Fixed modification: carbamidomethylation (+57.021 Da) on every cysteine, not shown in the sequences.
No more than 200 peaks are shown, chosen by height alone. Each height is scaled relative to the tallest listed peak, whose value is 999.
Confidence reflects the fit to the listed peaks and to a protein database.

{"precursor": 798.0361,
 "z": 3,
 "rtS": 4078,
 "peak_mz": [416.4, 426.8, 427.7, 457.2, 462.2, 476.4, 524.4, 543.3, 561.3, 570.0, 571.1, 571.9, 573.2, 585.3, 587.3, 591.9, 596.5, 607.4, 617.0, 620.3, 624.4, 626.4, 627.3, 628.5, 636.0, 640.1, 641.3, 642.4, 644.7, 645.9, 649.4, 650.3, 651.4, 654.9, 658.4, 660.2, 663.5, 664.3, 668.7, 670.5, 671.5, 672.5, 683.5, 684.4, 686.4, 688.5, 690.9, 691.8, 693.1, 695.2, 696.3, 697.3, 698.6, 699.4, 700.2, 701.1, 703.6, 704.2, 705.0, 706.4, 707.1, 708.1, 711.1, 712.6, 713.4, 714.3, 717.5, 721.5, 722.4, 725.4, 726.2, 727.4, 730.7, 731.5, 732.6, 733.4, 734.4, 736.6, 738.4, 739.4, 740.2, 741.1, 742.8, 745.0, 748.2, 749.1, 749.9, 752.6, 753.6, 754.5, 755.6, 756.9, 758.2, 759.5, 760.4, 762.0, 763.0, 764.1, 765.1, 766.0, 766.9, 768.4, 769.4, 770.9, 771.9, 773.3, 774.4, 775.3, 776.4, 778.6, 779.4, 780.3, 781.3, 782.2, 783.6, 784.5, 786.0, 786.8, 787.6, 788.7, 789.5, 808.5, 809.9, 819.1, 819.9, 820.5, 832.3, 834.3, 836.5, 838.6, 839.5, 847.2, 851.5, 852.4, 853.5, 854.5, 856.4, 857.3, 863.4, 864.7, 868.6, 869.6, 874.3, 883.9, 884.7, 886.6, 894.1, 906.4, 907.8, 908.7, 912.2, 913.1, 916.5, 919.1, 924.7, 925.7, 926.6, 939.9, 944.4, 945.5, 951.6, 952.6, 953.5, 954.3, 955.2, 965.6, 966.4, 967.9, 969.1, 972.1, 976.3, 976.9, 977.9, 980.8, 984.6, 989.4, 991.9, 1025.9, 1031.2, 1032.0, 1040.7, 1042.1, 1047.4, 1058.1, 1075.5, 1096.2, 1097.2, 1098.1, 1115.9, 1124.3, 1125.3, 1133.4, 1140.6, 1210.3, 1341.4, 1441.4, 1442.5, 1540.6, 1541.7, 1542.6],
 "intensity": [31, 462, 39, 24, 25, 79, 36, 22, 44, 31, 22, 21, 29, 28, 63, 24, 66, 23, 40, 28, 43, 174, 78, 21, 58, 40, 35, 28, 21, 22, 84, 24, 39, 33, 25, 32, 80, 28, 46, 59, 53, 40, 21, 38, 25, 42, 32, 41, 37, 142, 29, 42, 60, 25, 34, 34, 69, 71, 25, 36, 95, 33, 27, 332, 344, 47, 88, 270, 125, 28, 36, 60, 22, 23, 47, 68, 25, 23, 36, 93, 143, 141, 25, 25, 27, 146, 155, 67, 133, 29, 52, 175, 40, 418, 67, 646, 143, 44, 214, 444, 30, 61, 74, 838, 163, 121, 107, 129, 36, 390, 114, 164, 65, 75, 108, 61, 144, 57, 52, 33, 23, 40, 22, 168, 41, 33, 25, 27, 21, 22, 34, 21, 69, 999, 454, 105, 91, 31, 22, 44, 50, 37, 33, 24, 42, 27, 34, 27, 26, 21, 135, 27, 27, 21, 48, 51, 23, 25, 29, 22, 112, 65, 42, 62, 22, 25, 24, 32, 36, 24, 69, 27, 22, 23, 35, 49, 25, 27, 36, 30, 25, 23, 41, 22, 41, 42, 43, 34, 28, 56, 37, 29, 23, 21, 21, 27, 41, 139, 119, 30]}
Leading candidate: GSS(+79.97)EESVDEDRGLVPEPLPTAK
Match probability: 0.80
Next best: GS(+79.97)SEESVDEDRGLVPEPLPTAK 0.15
Organism: Mus musculus
Observed mass: 2391.086 Da
Fragment assignments (best match): y6 = 626.4, y8 = 852.4, y9 = 951.6, y15²⁺ = 819.1, y17²⁺ = 912.2, b5 = 570.0, b13 = 1441.4, b13²⁺ = 721.5, b14 = 1540.6, b14²⁺ = 770.9, b8-H3PO4 = 773.3, y12³⁺ or y8²⁺ = 426.8, b13-H2O²⁺ or b13-NH3²⁺ = 712.6, y6+i = 627.3, y8+i = 853.5, y9+i = 952.6, b14+i = 1541.7

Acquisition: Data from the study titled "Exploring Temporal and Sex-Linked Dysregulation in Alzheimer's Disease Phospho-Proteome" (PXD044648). Biological source: Mus musculus. Cleavage enzyme: trypsin. Data were collected with CID fragmentation on LTQ Orbitrap Elite. Fragments were measured at unit resolution, so match them within 0.5 m/z.